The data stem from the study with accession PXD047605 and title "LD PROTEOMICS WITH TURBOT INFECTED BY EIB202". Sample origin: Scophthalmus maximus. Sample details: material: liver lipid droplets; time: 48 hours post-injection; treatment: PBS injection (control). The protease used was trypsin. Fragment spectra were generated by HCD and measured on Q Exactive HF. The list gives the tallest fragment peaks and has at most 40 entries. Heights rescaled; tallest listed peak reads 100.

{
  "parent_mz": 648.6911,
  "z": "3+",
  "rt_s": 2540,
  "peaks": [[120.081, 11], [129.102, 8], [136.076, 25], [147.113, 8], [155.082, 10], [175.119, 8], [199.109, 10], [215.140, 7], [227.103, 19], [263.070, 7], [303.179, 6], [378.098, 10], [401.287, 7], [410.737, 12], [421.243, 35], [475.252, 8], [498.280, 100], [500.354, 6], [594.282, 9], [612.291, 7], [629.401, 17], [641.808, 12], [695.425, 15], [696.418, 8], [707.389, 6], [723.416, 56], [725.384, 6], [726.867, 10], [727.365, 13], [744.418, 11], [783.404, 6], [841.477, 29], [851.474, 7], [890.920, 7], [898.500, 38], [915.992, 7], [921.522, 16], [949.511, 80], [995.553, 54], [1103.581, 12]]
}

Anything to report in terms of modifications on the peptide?
No, there is none to report.

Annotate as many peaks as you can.
175.119: y1 +R
401.287: y3 +LL
500.354: y4 +V
629.401: y5 +E
744.418: y6 +D
841.477: y7 +P
421.243: y7 2+
898.500: y8 +G
995.553: y9 +P
498.280: y9 2+
851.474: y15 2+
915.992: y16 2+ +E
723.416: b6
410.737: b7 2+ +P
949.511: b8 +E
1103.581: b10 +PG
707.389: y13-H2O 2+
215.140: a2
695.425: a6
921.522: a8
155.082: internal PG
199.109: internal PE-CO
227.103: internal PE

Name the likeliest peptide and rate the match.
LENRPIPEPGPDEVLLR, secure

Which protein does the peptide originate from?
Sorbitol dehydrogenase (sord, A0A2U9BCI4), residues 18 to 34.

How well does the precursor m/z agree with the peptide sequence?
From the calculated m/z, 648.6898, an error of +2.0 ppm follows.

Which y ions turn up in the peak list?
y1, y3, y4, y5, y6, y7, y8, y9, y15 and y16.

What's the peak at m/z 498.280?
m/z 498.280 represents y9 2+, namely the last 9 residues (PGPDEVLLR), charge 2+.